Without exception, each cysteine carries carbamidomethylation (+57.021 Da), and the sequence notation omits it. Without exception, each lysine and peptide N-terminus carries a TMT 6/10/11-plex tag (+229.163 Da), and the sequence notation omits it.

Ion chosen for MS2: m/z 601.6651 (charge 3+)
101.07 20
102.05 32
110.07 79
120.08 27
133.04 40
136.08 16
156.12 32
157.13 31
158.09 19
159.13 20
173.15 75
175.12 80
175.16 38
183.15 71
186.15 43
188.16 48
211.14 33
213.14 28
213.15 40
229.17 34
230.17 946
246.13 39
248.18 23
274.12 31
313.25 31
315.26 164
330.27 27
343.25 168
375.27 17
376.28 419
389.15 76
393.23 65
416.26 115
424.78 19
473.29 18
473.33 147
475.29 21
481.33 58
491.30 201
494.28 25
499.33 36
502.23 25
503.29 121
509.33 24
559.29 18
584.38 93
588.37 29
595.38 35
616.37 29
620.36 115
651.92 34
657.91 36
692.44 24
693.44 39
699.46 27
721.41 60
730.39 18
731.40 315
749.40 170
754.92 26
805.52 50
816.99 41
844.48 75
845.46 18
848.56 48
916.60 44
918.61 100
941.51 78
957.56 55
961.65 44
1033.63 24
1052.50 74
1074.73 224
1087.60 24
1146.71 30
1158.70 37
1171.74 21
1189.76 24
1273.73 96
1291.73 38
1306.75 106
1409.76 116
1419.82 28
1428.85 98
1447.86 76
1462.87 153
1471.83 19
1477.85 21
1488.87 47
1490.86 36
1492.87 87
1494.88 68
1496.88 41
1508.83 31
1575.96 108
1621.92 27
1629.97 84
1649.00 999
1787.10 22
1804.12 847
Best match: YVQELPLEADGALR
Confidence in the match: high
Alternative assignments: none close
Modifications: only the fixed ones
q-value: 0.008
Species: Homo sapiens
Neutral mass: 1801.973 Da
Order taken from the database: V2-Q3, P6-D10, G11-L13
Peaks accounted for: y1 175.12, y4 416.26, y9 941.51, b1 393.23, b3 620.36, b4 749.40, y1-NH3 158.09, b4-H2O 731.40, b5-H2O 844.48, b5-NH3 845.46, a4 721.41, Q immonium 101.07, E immonium 102.05, Y immonium 136.08, cleaved tag 230.17

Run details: Organism of origin: Homo sapiens. The sample: material: esophageal biopsy; multiplexed: Barrett's esophagus, paired adjacent normal and non-Barrett's control biopsies. The peptides come from proteins digested with trypsin. The data come from Q Exactive HF-X. Processing: isotope clusters collapsed and converted to charge 1; other peaks left as measured.